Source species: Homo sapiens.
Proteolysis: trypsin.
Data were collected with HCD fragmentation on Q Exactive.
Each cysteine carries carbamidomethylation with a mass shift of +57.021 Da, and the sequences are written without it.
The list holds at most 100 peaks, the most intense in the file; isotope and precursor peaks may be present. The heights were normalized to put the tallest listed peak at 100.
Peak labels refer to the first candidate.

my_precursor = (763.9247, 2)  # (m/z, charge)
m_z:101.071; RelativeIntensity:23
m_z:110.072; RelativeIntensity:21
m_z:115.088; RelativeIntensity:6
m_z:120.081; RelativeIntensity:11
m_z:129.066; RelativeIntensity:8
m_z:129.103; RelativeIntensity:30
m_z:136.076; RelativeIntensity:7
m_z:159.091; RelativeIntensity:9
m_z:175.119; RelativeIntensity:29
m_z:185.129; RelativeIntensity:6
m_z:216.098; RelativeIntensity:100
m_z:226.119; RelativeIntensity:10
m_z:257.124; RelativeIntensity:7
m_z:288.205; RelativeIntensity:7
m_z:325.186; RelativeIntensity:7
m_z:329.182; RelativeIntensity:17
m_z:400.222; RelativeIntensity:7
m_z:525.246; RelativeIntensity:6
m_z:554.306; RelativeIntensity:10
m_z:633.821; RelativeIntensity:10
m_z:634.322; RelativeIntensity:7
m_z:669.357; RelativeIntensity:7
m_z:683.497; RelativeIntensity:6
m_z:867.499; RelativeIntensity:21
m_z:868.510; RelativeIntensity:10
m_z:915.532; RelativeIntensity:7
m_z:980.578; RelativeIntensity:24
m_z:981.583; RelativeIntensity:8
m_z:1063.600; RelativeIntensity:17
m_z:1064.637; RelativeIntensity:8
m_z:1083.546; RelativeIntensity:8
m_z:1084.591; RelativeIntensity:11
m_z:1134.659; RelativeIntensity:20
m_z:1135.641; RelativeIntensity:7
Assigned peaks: 175.119 [y1] | 288.205 [y2] | 554.306 [y4] | 867.499 [y7] | 980.578 [y8] | 216.098 [b2] | 329.182 [b3] | 400.222 [b4] | 1134.659 [y10-CH4SO] | 185.129 [internal IA] | 110.072 [immonium H] | 868.510 [y7 13C] | 981.583 [y8 13C]
Possible peptides:
- TNIAM[Oxidation]LTVLHEIR [99%]
PTMs: oxidation on M5; Error: +4.1 ppm; Protein match: Activating signal cointegrator 1 complex subunit 3 (ASCC3, Q8N3C0); Species: Homo sapiens